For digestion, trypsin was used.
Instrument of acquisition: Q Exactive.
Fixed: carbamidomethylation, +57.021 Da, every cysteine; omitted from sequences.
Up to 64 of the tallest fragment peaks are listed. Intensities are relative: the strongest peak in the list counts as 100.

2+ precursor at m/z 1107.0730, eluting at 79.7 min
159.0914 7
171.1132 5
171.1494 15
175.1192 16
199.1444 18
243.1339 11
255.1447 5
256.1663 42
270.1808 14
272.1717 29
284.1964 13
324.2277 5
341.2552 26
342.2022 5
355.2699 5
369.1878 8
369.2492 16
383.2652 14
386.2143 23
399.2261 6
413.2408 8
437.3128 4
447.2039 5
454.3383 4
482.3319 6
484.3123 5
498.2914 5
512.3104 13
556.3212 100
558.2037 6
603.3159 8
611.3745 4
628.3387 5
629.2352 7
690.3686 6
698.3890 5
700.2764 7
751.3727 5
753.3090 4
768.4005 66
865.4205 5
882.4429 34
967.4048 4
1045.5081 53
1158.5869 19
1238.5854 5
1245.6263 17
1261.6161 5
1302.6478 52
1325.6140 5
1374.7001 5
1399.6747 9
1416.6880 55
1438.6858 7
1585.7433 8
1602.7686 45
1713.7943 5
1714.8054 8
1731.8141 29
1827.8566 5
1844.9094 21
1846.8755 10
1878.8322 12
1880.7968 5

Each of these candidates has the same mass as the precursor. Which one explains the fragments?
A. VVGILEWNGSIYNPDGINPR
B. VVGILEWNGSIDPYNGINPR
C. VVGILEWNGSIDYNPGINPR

Choice A (VVGILEWNGSIYNPDGINPR). The counts of b and y ions that match are 19 for A, 17 for B and 17 for C.

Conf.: firm
Assigned peaks: [(175.1192, "y1"), (272.1717, "y2"), (386.2143, "y3"), (556.3212, "y5"), (768.4005, "y7"), (882.4429, "y8"), (1045.5081, "y9"), (1158.5869, "y10"), (1245.6263, "y11"), (1302.6478, "y12"), (1416.6880, "y13"), (1602.7686, "y14"), (1731.8141, "y15"), (1844.9094, "y16"), (199.1444, "b2"), (256.1663, "b3"), (369.2492, "b4"), (482.3319, "b5"), (611.3745, "b6"), (255.1447, "y2-NH3"), (369.1878, "y3-NH3"), (751.3727, "y7-NH3"), (865.4205, "y8-NH3"), (1399.6747, "y13-NH3"), (1585.7433, "y14-NH3"), (1713.7943, "y15-H2O"), (1827.8566, "y16-NH3"), (171.1494, "a2"), (341.2552, "a4"), (454.3383, "a5"), (171.1132, "int(GI)"), (243.1339, "int(LE)"), (270.1808, "int(VGI)"), (284.1964, "int(GIL)"), (383.2652, "int(VGIL)"), (413.2408, "int(GILE)"), (159.0914, "immonium W"), (1714.8054, "y15-H2O isotope")]